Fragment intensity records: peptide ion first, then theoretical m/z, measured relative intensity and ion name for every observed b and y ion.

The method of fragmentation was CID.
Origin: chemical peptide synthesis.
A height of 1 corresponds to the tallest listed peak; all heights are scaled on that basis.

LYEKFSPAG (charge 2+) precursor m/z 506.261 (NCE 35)
1) 244.129, 0.11 <y3>
2) 277.155, 0.25 <b2>
3) 331.161, 0.05 <y4>
4) 341.184, 0.04 <b5++>
5) 406.197, 0.06 <b3>
6) 433.226, 0.11 <b7++>
7) 449.719, 0.10 <y8++>
8) 468.745, 0.47 <b8++>
9) 478.230, 0.10 <y5>
10) 534.292, 0.03 <b4>
11) 606.325, 0.11 <y6>
12) 681.361, 0.05 <b5>
13) 735.367, 1.00 <y7>
14) 768.393, 0.20 <b6>
15) 898.430, 0.09 <y8>

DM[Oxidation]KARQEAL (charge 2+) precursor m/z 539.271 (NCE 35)
1) 203.139, 0.03 <y2>
2) 263.070, 0.10 <b2>
3) 309.655, 0.01 <b5++>
4) 373.684, 0.03 <b6++>
5) 391.165, 0.02 <b3>
6) 408.240, 0.13 <y7++>
7) 438.206, 0.18 <b7++>
8) 460.240, 0.10 <y4>
9) 462.202, 0.03 <b4>
10) 473.724, 0.54 <b8++>
11) 481.758, 1.00 <y8++>
12) 616.341, 0.08 <y5>
13) 618.303, 0.05 <b5>
14) 687.378, 0.20 <y6>
15) 746.361, 0.03 <b6>
16) 815.473, 0.12 <y7>
17) 875.404, 0.02 <b7>

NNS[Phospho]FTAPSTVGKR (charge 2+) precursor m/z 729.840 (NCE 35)
1) 229.093, 0.02 <b2>
2) 303.214, 0.01 <y2>
3) 360.235, 0.09 <y3>
4) 372.722, 0.03 <y7++>
5) 396.091, 0.03 <b3>
6) 408.240, 0.01 <y8++>
7) 458.764, 0.01 <y9++>
8) 459.304, 0.04 <y4>
9) 532.298, 0.10 <y10++>
10) 543.160, 0.02 <b4>
11) 560.352, 0.05 <y5>
12) 615.798, 0.16 <y11++>
13) 644.208, 0.05 <b5>
14) 647.383, 0.05 <y6>
15) 672.819, 1.00 <y12++>
16) 715.245, 0.15 <b6>
17) 744.436, 0.72 <y7>
18) 812.297, 0.01 <b7>
19) 815.473, 0.25 <y8>
20) 899.329, 0.01 <b8>
21) 916.521, 0.26 <y9>
22) 1063.589, 0.27 <y10>
23) 1230.588, 0.02 <y11>
24) 1284.562, 0.01 <b12>